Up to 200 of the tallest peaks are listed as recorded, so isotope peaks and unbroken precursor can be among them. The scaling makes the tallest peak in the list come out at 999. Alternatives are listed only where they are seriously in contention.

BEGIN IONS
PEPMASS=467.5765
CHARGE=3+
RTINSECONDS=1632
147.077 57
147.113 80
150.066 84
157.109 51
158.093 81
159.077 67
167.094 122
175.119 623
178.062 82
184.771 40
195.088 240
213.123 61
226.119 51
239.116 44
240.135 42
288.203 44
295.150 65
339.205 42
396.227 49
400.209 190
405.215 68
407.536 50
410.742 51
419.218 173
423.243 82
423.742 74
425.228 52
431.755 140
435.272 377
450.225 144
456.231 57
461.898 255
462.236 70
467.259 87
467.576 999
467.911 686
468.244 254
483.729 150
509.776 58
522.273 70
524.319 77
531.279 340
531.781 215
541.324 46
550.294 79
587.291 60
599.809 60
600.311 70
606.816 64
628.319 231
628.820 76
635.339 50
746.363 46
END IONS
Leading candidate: GAGHSERRDFLR (confidence 90%)
Modifications: none
Chemical formula: C58H93N23O18
Precursor error: +0.6 ppm
Bond coverage: 5 of 11
Organism: Equus caballus
Observed mass: 1399.708 Da
Order not fixed by the main ion series: G1-E6
Fragment matches: 157.109 y1-H2O; 158.093 a3; 167.094 internal-GH-CO; 175.119 y1; 195.088 internal-GH; 288.203 y2; 423.243 y6-NH3²⁺; 423.742 y6-NH3²⁺ 13C; 431.755 y6²⁺; 435.272 y3; 461.898 precursor-NH3³⁺; 462.236 precursor-NH3³⁺ 13C; 467.576 precursor³⁺; 467.911 precursor³⁺ 13C; 468.244 precursor³⁺ 13C2; 483.729 b9²⁺; 531.279 y8-NH3²⁺; 531.781 y8-NH3²⁺ 13C; 550.294 y4; 599.809 y9-NH3²⁺; 600.311 y9-NH3²⁺ 13C; 628.319 y10-NH3²⁺; 628.820 y10-NH3²⁺ 13C

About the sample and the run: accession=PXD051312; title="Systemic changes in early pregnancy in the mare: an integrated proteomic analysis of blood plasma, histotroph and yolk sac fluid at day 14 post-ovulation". Material from Equus caballus was analysed. Digest: trypsin. Fragment ions were generated by HCD.